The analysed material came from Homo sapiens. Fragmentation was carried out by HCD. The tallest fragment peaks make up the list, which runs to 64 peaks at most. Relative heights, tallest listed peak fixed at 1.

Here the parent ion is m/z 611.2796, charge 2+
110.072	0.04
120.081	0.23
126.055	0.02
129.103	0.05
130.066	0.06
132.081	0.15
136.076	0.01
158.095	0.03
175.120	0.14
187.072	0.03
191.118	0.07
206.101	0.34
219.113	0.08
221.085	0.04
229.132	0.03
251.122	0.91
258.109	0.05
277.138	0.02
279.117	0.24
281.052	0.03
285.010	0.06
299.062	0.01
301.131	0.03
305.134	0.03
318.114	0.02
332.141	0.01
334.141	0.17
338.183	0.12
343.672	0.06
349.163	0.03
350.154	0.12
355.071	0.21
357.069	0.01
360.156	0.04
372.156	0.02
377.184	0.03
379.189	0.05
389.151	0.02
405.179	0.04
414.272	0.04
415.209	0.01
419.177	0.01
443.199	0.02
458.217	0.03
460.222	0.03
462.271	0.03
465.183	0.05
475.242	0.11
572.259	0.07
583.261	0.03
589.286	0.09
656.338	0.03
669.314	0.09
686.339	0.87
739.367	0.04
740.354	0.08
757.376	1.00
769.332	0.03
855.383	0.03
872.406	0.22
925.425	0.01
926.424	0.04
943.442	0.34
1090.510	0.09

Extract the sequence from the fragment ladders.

Precursor m/z 611.2796, charge 2+, neutral mass 1220.545 Da.

y ions: C-terminus first, starting mass water plus a proton (19.018):
y1 175.120: +156.102 = R
y2 338.183: +163.063 = Y
y3 475.242: +137.059 = H
y4 589.286: +114.044 = N
y5 686.339: +97.053 = P
y6 757.376: +71.037 = A
y7 872.406: +115.030 = D
y8 943.442: +71.036 = A
y9 1090.510: +147.068 = F
Interval from the last y ion to the full peptide (MH+): 131.04 = M

b ladder, read from the N-terminal end, beginning with a proton (1.007):
b2 279.117: +278.110 = maybe D + Y, or F + M; order not shown
b3 350.154: +71.037 = A
b4 465.183: +115.029 = D

MFADAPNHYR is the matched peptide, and its calculated mass is 1220.540 Da.

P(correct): 99%
Matched peaks: 110.07 imm(H), 120.08 imm(F), 136.08 imm(Y), 158.10 y1-17, 175.12 y1, 187.07 int. AD, 191.12 int. FA-28, 219.11 int. FA, 251.12 a2, 258.11 int. ADA, 279.12 b2, 301.13 int. HY, 332.14 b3-18, 334.14 int. FAD, 338.18 y2, 343.67 y5(2+), 349.16 int. PNH, 350.15 b3, 379.19 y6(2+), 405.18 int. FADA, 458.22 y3-17, 465.18 b4, 475.24 y3, 572.26 y4-17, 589.29 y4, 669.31 y5-17, 686.34 y5, 740.35 y6-17, 757.38 y6, 855.38 y7-17, 872.41 y7, 925.43 y8-18, 943.44 y8, 1090.51 y9